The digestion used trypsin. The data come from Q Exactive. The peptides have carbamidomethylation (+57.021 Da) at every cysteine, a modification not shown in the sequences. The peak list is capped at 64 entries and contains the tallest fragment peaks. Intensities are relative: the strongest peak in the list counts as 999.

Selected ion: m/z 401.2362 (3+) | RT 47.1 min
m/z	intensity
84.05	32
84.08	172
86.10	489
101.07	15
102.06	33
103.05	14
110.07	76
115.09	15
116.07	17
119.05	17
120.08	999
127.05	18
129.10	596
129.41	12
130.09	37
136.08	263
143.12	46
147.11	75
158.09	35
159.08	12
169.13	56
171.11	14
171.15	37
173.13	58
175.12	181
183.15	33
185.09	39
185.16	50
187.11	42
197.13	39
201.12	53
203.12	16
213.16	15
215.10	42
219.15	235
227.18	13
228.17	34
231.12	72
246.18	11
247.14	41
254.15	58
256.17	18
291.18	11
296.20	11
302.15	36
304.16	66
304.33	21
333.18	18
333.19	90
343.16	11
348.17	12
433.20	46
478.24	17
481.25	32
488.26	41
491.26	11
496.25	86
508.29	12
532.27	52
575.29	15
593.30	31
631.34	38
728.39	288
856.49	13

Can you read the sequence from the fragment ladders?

A precursor at m/z 401.2362 with charge 3+ means a neutral mass of 1200.687 Da.

The y series goes from the C-terminus, and its starting value is water plus a proton (19.018):
y1 175.12: +156.10 = R
y2 304.16: +129.04 = E
y3 433.20: +129.04 = E
y4 532.27: +99.07 = V
y5 631.34: +99.07 = V
y6 728.39: +97.05 = P
y7 856.49: +128.10 = K
Difference between MH+ and the last y ion: 345.20 = a gap, not read here

What the steps support is [345.20]KPVVEER; they leave the rest open.

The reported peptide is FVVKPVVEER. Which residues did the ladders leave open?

FVV weighs 345.205, for the gap of 345.20.
The whole peptide comes to 1200.687 Da, against 1200.687 measured.

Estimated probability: 99%
Fragment ions:
Imm-E-H2O	84.05
Imm-K-NH3	84.08
Imm-E	102.06
Imm-F	120.08
y1-NH3	158.09
y1	175.12
a2	219.15
b2	247.14
internal PVV	296.20
y2	304.16
y3	433.20
y4	532.27
y5	631.34
y6	728.39
y7	856.49